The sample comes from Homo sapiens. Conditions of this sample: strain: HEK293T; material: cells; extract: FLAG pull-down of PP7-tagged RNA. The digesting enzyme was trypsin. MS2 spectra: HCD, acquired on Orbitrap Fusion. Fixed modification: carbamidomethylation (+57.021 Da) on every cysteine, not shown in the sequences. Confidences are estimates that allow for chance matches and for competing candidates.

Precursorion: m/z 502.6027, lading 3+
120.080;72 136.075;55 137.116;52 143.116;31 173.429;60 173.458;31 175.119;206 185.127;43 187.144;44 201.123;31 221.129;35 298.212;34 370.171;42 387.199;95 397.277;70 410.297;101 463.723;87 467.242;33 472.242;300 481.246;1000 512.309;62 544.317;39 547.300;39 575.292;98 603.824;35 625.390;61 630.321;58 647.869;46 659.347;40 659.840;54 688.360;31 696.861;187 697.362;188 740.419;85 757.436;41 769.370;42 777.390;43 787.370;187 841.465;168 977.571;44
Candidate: LGENDK(+8)TDLDVIR(+10) (confidence 0.99)
Modified residues: a heavy SILAC label on K6 and a heavy SILAC label on R13 | Molecular formula: C50[13C]12H106N12[15N]6O24 | Monoisotopic mass: 1504.7852 Da | Explained intensity: 28% | Bonds covered: 10 of 12 | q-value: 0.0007 | Protein: Protein FRA10AC1 (FRA10AC1, Q70Z53) | Position in protein: 98-110 | Species: Homo sapiens | Order taken from the database: G2-E3, N4-D5
Fragment annotation:
120.080;72(unassigned) 136.075;55(unassigned) 137.116;52(unassigned) 143.116;31(a2) 173.429;60(unassigned) 173.458;31(unassigned) 175.119;206(unassigned) 185.127;43(y1) 187.144;44(unassigned) 201.123;31(unassigned) 221.129;35(unassigned) 298.212;34(y2) 370.171;42(unassigned) 387.199;95(unassigned) 397.277;70(y3) 410.297;101(unassigned) 463.723;87(unassigned) 467.242;33(unassigned) 472.242;300(unassigned) 481.246;1000(unassigned) 512.309;62(y4) 544.317;39(unassigned) 547.300;39(unassigned) 575.292;98(unassigned) 603.824;35(y10^2+) 625.390;61(y5) 630.321;58(unassigned) 647.869;46(unassigned) 659.347;40(y11-H2O^2+) 659.840;54(y11-NH3^2+) 688.360;31(unassigned) 696.861;187(y12^2+) 697.362;188(y12^2+ isotope) 740.419;85(y6) 757.436;41(unassigned) 769.370;42(unassigned) 777.390;43(unassigned) 787.370;187(unassigned) 841.465;168(y7) 977.571;44(y8)